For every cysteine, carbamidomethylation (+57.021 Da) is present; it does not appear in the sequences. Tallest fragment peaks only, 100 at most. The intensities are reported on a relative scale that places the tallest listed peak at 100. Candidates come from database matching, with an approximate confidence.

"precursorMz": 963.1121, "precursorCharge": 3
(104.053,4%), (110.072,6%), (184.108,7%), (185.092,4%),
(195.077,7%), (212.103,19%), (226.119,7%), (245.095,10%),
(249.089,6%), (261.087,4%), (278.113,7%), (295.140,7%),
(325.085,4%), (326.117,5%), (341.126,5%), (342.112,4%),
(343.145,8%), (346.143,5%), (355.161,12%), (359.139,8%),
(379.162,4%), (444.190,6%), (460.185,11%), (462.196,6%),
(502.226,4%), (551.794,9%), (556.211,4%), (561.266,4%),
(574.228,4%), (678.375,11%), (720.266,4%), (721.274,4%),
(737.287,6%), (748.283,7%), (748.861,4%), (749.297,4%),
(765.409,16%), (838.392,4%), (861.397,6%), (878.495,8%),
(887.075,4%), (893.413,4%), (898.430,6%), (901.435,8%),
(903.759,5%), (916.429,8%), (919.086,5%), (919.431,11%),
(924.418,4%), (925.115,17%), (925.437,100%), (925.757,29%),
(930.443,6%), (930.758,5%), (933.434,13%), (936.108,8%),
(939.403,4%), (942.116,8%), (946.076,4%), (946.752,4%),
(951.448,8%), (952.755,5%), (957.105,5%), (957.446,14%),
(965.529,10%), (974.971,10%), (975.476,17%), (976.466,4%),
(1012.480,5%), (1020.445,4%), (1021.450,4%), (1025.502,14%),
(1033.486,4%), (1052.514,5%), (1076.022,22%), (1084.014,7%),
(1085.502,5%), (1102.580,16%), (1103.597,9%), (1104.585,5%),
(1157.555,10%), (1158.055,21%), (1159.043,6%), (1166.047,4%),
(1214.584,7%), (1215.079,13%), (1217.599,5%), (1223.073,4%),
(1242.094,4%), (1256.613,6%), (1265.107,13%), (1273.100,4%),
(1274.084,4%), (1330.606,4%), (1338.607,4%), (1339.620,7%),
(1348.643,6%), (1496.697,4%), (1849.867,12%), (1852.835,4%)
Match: NPM(ox)TNYTTVPQEFMDHSISPFMRK - 99%
Molecular formula: C126H191N33O39S3
Monoisotopic mass: 2886.3139 Da
Mass error: +0.2 ppm
Backbone bonds with an ion: 15 of 23
Protein's organism: Homo sapiens
Explained peaks:
* 104.053 = immonium M
* 110.072 = immonium H
* 184.108 = a2
* 185.092 = internal SP
* 195.077 = b2-NH3
* 212.103 = b2
* 226.119 = internal PQ
* 245.095 = internal PM(ox)
* 249.089 = internal M(ox)T
* 278.113 = internal NY
* 295.140 = b3-CH4SO
* 341.126 = b3-H2O
* 342.112 = b3-NH3
* 346.143 = internal PM(ox)T
* 355.161 = internal PQE
* 359.139 = b3
* 379.162 = internal TNY
* 460.185 = b4
* 502.226 = internal PQEF
* 551.794 = y9++
* 556.211 = b5-H2O
* 574.228 = b5
* 678.375 = y5
* 720.266 = b6-NH3
* 737.287 = b6
* 765.409 = y6
* 878.495 = y7
* 916.429 = y15-H2O++
* 925.437 = y15++
* 939.403 = b8
* 957.105 = p-H2O+++
* 957.446 = p-NH3+++
* 965.529 = y8
* 974.971 = y16++
* 975.476 = y16++ M+1
* 1020.445 = b9-H2O
* 1021.450 = b9-H2O M+1
* 1025.502 = y17++
* 1076.022 = y18++
* 1102.580 = y9
* 1157.555 = y19++
* 1158.055 = y19++ M+1
* 1214.584 = y20++
* 1215.079 = y20++ M+1
* 1217.599 = y10
* 1265.107 = y21++
* 1338.607 = y22++
* 1348.643 = y11
* 1849.867 = y15

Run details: The sample derives from Homo sapiens. Sample details: method: Q Exactive, LC-MS/MS. Proteins were cut into peptides with trypsin. The peptide ions were fragmented by HCD.